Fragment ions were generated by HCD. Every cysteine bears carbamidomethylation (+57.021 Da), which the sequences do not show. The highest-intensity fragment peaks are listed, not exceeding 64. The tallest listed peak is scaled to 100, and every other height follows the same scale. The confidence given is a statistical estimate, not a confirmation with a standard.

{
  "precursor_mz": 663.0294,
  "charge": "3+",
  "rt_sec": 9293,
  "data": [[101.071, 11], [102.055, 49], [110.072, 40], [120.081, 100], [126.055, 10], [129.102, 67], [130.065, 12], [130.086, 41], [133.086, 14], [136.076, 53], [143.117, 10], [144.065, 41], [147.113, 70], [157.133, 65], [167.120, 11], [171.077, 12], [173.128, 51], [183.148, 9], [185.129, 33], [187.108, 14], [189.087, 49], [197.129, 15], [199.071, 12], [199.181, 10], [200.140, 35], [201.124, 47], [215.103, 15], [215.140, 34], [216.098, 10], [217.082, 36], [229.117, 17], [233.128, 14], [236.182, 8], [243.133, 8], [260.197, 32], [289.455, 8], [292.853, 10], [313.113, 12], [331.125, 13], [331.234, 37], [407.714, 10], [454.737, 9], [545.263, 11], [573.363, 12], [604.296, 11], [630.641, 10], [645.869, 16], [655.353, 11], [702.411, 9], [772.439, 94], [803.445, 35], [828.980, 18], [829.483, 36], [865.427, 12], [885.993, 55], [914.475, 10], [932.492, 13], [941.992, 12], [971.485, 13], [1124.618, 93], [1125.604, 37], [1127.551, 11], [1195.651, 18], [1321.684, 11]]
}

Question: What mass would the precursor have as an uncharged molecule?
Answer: Applying (m/z − 1.00728) × 3 yields 1986.066 Da.

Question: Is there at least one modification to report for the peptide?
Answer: No reportable modification.

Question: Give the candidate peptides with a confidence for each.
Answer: DTNITRLQLETEIEALK, probability 99%

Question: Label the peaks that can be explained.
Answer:
101.07  immonium Q
102.06  immonium E
129.10  y1-H2O
130.09  y1-NH3
147.11  y1
189.09  a2
199.07  b2-H2O
217.08  b2
260.20  y2
313.11  b3-H2O
331.13  b3
331.23  y3
573.36  y5
772.44  y13++
803.45  y7
828.98  y14++
914.48  y8-H2O
932.49  y8

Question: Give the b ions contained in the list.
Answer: b2 and b3.

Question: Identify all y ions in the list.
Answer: y1, y2, y3, y5, y7, y8, y13 and y14.

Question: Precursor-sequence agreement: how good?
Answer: Calculation gives m/z 663.0284, hence an error of +1.5 ppm.

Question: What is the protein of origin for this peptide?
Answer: Keratin, type I cytoskeletal 18 (KRT18, P05783), residues 191 to 207.